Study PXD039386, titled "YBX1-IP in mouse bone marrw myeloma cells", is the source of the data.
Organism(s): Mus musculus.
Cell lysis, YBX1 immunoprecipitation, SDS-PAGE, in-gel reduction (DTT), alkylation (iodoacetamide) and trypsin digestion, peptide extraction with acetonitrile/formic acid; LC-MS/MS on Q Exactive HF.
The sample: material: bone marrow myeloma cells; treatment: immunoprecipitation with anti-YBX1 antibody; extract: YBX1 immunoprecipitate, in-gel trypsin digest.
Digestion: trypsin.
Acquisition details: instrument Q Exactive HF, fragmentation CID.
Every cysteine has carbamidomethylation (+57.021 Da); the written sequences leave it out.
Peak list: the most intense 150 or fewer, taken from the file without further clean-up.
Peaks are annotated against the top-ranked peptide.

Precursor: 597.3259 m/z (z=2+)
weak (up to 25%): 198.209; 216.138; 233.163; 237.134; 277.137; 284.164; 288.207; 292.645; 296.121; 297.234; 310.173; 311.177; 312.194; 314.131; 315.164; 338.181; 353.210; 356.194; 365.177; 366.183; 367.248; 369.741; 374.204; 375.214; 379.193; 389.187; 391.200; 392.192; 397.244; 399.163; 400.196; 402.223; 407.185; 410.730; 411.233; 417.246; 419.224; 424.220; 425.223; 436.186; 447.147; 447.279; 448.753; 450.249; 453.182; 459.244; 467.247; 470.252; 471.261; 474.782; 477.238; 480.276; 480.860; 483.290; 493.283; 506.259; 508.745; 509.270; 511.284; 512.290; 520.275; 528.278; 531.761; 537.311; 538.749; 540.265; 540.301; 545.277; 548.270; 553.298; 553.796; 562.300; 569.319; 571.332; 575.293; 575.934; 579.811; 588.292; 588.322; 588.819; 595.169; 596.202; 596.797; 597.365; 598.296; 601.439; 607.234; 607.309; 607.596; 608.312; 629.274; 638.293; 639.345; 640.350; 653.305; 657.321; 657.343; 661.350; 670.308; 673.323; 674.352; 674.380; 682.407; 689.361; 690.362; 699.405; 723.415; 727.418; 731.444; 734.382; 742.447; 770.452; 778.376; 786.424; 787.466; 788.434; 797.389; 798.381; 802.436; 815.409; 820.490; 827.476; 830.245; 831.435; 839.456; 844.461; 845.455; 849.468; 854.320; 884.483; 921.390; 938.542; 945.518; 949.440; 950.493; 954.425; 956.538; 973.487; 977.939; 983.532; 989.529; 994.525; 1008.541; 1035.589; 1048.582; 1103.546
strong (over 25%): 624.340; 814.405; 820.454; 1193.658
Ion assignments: y2 at 310.173; y3 at 424.220; y4 at 537.311; y5 at 624.340; y6 at 723.415; y7 at 820.454; y7(2+) at 410.730; y8(2+) at 474.782; y9 at 1035.589; b4 at 374.204; b5 at 471.261; b8 at 770.452; b9 at 884.483; y3-NH3 at 407.185; y4-NH3 at 520.275; y5-NH3 at 607.309; y7-H2O at 802.436; y7-NH3(2+) at 402.223; b4-H2O at 356.194; b6-NH3 at 553.298; b7-H2O at 639.345; a8 at 742.447; prec-H2O(2+) at 588.322; prec-NH3(2+) at 588.819; prec at 1193.658; int PVS at 284.164; int INY at 391.200; int PVSI at 397.244; int PVSINY at 674.352; y2+i at 311.177; y5-NH3+i at 608.312; b7-H2O+i at 640.350
Top candidate: ASSKPVSINYK
Conf.: very high
Other possibilities: -
Modified residues: none; Chemical formula: C53H88N14O17; Explained intensity: 45%; Backbone bonds with an ion: 8 of 10; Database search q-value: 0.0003; From protein: Fibronectin (Fn1, P11276); Residues: 1619-1629; Taxon: Mus musculus; Neutral mass: 1192.637 Da; Peptide ends: one end was not made by the enzyme; Order not fixed by the main ion series: A1-S2, Y10-K11